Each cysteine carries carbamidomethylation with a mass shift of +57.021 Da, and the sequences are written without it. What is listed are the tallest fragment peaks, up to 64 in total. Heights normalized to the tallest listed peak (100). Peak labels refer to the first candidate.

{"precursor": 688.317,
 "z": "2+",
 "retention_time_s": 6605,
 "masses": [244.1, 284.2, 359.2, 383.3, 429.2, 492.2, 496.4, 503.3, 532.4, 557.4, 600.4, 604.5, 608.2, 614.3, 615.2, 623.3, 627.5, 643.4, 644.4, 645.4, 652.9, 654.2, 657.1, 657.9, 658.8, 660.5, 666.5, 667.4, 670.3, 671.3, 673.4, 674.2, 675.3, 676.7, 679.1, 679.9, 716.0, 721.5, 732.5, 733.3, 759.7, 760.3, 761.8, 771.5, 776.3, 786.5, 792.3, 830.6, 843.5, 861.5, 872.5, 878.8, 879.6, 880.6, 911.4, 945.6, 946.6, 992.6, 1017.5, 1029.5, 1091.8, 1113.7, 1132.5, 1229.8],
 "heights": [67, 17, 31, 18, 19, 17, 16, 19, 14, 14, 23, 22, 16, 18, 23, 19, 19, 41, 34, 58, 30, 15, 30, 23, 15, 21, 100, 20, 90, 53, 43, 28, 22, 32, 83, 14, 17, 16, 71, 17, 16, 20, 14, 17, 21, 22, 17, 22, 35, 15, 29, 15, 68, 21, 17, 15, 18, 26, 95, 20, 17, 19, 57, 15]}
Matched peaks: 244.1: y2+ +PK, 359.2: y3+ +D, 600.4: y5+ +QI, 786.5: y6+ +W, 843.5: y7+ +G, 1029.5: y8+ +W, 776.3: b6+, 1017.5: b8+ +QI, 1132.5: b9+ +D, 679.1: parent-H2O++
Candidates:
#1 [Carbamyl]-SSEWGWQIDPK [0.80]
Measured neutral mass: 1374.619 Da

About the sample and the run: In terms of species, the sample is from Bacillus subtilis subsp. subtilis str. 168. Sample details: strain: 168 trp+; material: cells; extract: Lys-C digest; method: LTQ Orbitrap Elite, CID. Fragmented by CID. Fragments were measured at unit resolution, so match them within 0.5 m/z.